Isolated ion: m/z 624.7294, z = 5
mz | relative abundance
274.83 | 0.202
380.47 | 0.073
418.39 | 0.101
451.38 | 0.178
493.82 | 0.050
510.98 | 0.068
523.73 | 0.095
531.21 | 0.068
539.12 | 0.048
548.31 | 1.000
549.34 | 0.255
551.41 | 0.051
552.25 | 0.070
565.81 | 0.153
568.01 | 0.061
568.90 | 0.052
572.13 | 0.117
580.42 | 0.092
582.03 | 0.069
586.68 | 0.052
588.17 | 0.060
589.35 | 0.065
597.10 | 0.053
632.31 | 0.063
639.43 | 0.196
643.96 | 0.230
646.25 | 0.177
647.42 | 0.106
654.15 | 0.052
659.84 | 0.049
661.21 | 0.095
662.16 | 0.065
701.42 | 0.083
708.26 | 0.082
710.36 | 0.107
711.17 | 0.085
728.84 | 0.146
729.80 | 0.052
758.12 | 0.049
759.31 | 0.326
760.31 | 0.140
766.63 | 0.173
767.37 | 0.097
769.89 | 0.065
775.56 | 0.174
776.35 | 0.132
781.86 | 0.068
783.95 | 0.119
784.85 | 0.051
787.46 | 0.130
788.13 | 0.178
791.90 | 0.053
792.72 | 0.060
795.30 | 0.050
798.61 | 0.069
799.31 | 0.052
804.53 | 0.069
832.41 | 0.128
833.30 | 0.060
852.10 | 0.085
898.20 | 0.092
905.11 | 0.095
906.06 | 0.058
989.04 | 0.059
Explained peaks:
274.83	y2^2
418.39	b1
451.38	y1
548.31	y2
549.34	y2 M+1
646.25	b3
708.26	y3
728.84	y10^2
759.31	b4
760.31	b4 M+1
795.30	y4
832.41	b12^2
989.04	b15^2
Top candidate: [+304.2054]-LIDLPEDYSSLINQASNFSC[+57.0215]PK[+304.2054] (90%)
Mods: an iTRAQ 8-plex tag on the N-terminus, carbamidomethylation on C20 and an iTRAQ 8-plex tag on K22; Formula: C124[13C]14H219N33[15N]2O44S; Mass error: -0.0 ppm; Residues the ladder does not order: I2-D3, P5-I12, N13-A15, S16-F18

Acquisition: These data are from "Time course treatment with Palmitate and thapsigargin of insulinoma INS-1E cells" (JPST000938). organism=Rattus rattus. Sample details: material: INS-1E insulinoma cells; strain: INS-1E. Enzyme: trypsin. The instrument in this experiment was LTQ Orbitrap Velos; ions were fragmented by CID. Low-resolution MS/MS; allow 0.5 m/z on fragment masses.